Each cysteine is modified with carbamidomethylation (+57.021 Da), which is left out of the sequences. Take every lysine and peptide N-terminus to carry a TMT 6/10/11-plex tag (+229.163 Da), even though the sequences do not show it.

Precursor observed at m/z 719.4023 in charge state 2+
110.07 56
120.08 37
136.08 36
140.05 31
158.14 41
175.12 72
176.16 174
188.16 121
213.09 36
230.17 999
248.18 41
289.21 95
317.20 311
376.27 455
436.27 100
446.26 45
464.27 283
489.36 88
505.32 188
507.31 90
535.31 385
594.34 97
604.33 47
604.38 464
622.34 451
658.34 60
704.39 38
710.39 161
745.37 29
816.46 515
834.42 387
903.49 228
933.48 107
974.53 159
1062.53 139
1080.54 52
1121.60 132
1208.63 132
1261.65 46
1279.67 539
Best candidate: SFASPN(+0.98)VEK (0.99)
Modifications: deamidation on N6 | Calculated mass: 1436.7917 Da | Precursor error: -1.1 ppm | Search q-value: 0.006 | Protein: Uncharacterized protein (NEMVEDRAFT_v1g207973, A7S7G4) | Residues the ladder does not order: P5-N6
Assignments: {"120.08": "immonium F", "213.09": "internal PN(+0.98)", "230.17": "cleaved tag", "289.21": "a(1)", "317.20": "b(1)", "376.27": "y(1)", "436.27": "a(2)", "446.26": "b(2)-H2O", "464.27": "b(2)", "505.32": "y(2)", "507.31": "a(3)", "535.31": "b(3)", "594.34": "a(4)", "604.33": "b(4)-H2O", "604.38": "y(3)", "622.34": "b(4)", "710.39": "p-H2O 2+", "816.46": "y(5)", "834.42": "b(6)", "903.49": "y(6)", "933.48": "b(7)", "974.53": "y(7)", "1062.53": "b(8)", "1121.60": "y(8)"}

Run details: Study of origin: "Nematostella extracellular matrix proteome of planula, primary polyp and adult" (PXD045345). organism=Nematostella vectensis. enzyme=trypsin. Run on Q Exactive.